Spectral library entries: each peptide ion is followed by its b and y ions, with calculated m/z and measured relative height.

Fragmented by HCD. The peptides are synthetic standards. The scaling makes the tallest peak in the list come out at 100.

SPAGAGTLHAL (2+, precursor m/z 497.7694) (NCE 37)
132.102 10 y1
185.092 100 b2
203.139 9 y2
256.129 27 b3
313.151 13 b4
340.198 89 y3
384.188 7 b5
396.704 10 b9^2
454.253 17 y10^2
542.257 6 b7
611.351 20 y6
655.341 9 b8
682.388 10 y7
739.410 50 y8
810.447 55 y9

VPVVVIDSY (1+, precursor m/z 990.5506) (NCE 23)
197.128 4 b2
296.197 20 b3
384.140 2 y3
395.265 61 b4
494.334 100 b5
497.224 3 y4
596.293 11 y5
607.418 73 b6
695.361 13 y6
722.445 61 b7
809.477 30 b8
891.482 5 y8

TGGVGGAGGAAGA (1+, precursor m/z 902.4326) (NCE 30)
216.098 35 b3
218.114 19 y3
289.151 15 y4
315.166 23 b4
346.172 12 y5
372.188 12 b5
403.194 46 y6
429.209 23 b6
474.231 38 y7
500.246 79 b7
531.252 48 y8
557.268 29 b8
588.274 90 y9
614.289 25 b9
685.326 100 b10
687.342 25 y10
744.363 25 y11
756.363 65 b11
801.385 15 y12
813.385 19 b12

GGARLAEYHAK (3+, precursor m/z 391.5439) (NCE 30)
115.050 32 b2
147.113 48 y1
171.598 22 b4^2
178.108 28 y3^2
218.150 89 y2
228.140 16 b5^2
259.640 44 y4^2
342.188 60 b4
355.209 96 y3
455.272 53 b5
494.272 25 y8^2
518.272 85 y4
526.310 86 b6
529.791 79 y9^2
558.301 76 y10^2
647.315 52 y5
655.352 100 b7
718.352 23 y6
818.416 31 b8

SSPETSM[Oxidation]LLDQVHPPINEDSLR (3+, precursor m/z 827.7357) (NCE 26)
175.071 25 b2
375.235 17 y3
401.167 17 b4
502.214 8 b5
520.772 92 y9^2
589.302 25 y10^2
702.865 17 y12^2
760.379 50 y13^2
816.921 42 y14^2
873.463 58 y15^2
943.484 8 y8
946.980 25 y16^2
990.496 75 y17^2
1040.537 100 y9
1041.020 100 y18^2
1154.068 42 y20^2
1177.596 17 y10

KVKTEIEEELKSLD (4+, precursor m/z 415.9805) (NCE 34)
134.045 100 y1
228.171 7 b2
288.174 2 y5^2
293.682 1 b5^2
350.224 5 b6^2
356.266 5 b3
414.745 6 b7^2
462.256 26 y4
479.266 7 b8^2
543.787 7 b9^2
575.340 12 y5
586.356 7 b5
600.330 1 b10^2
664.377 1 b11^2
699.440 5 b6
707.893 2 b12^2
828.483 5 b7
957.525 3 b8
1086.568 4 b9
1199.652 3 b10

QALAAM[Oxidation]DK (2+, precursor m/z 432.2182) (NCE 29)
147.113 16 y1
200.103 12 b2
262.140 18 y2
276.128 3 y5^2
313.187 7 b3
332.670 8 y6^2
409.175 23 y3
480.212 70 y4
551.249 100 y5
664.333 43 y6
717.324 3 b7
735.371 8 y7